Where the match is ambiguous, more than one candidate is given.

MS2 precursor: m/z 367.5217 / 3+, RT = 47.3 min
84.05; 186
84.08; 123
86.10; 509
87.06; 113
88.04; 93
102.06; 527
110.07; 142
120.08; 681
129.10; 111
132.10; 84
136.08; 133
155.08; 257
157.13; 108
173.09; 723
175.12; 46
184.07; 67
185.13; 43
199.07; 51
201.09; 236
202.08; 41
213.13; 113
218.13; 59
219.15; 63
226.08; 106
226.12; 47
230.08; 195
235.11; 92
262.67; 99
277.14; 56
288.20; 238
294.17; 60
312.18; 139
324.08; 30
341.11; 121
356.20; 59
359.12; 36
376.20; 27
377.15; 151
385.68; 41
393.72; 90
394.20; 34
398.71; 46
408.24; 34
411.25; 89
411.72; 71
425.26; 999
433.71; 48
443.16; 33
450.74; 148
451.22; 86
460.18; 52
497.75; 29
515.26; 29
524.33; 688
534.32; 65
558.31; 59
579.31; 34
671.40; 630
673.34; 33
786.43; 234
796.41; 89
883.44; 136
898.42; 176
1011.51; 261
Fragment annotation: 132.10 y1 | 288.20 y2 | 425.26 y3 | 213.13 y3^2 | 524.33 y4 | 262.67 y4^2 | 671.40 y5 | 786.43 y6 | 393.72 y6^2 | 450.74 y7^2 | 515.26 y8^2 | 201.09 b2 | 408.24 y3-NH3 | 883.44 y7-NH3 | 1011.51 y8-H2O | 173.09 a2 | 202.08 internal-ND-CO | 230.08 internal-ND | 294.17 internal-HR | 341.11 internal-END-H2O | 359.12 internal-END | 377.15 internal-NDF | 84.05 Imm-E-H2O | 86.10 Imm-L/I | 87.06 Imm-N | 88.04 Imm-D | 102.06 Imm-E | 110.07 Imm-H | 120.08 Imm-F
Top candidate: AENDFVHRI (0.99)
Monoisotopic mass: 1099.5411 Da | Precursor mass error: +2.0 ppm | Share of listed intensity explained: 74% | Cleavages seen: 8 of 8 | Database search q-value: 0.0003 | Taxon: Homo sapiens | Observed mass: 1099.543 Da

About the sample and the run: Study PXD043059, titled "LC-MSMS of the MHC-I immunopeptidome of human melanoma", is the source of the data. The biological source of the sample is Homo sapiens. Recorded for this sample: extract: MHC class I immunoprecipitated peptides. A protease was not used on the sample before the peptides were measured. What were the spectra measured on? orbitrap.